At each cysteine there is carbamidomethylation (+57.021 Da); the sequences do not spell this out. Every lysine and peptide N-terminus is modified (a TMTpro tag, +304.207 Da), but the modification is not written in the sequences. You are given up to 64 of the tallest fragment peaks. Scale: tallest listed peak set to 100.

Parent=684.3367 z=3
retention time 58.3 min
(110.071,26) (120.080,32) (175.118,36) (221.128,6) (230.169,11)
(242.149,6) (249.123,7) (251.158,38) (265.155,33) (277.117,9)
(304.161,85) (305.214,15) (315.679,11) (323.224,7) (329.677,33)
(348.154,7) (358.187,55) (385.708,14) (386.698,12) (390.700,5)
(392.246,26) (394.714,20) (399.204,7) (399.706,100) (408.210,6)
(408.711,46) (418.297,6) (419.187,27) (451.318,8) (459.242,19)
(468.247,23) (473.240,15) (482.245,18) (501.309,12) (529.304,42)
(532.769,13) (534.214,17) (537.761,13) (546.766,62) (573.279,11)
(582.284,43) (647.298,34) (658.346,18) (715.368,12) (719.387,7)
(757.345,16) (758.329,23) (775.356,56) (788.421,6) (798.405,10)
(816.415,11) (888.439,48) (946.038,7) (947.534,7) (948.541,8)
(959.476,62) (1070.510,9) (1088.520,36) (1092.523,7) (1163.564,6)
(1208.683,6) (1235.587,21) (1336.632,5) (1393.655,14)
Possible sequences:
1) SHEGTFEAIQLDDER, 99%
Formula: C81[13C]7H136N22[15N]2O32
Error: -2.2 ppm
Explained intensity: 83%
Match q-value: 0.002
Protein: Collagen alpha-2(VI) chain (COL6A2, P12110)
Order not shown by the fragments: none
Annotation: 110.071 immonium H; 120.080 immonium F; 175.118 y1; 221.128 TF-CO internal; 242.149 IQ internal; 249.123 TF internal; 265.155 b2^2+; 277.117 FE internal; 304.161 y2; 305.214 whole tag; 329.677 b3^2+; 348.154 FEA internal; 358.187 b4^2+; 392.246 b1; 399.706 b5-H2O^2+; 408.711 b5^2+; 419.187 y3; 473.240 b6-H2O^2+; 482.245 b6^2+; 501.309 a2; 529.304 b2; 534.214 y4; 537.761 b7-H2O^2+; 546.766 b7^2+; 573.279 b8-H2O^2+; 582.284 b8^2+; 647.298 y5; 658.346 b3; 715.368 b4; 757.345 y6-H2O; 758.329 y6-NH3; 775.356 y6; 788.421 a5; 798.405 b5-H2O; 816.415 b5; 888.439 y7; 959.476 y8; 1070.510 y9-H2O; 1088.520 y9; 1092.523 b7; 1163.564 b8; 1235.587 y10; 1336.632 y11; 1393.655 y12

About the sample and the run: Material from Homo sapiens was analysed. Protease used: trypsin. Spectra were acquired by HCD fragmentation; the instrument was Orbitrap Exploris 480.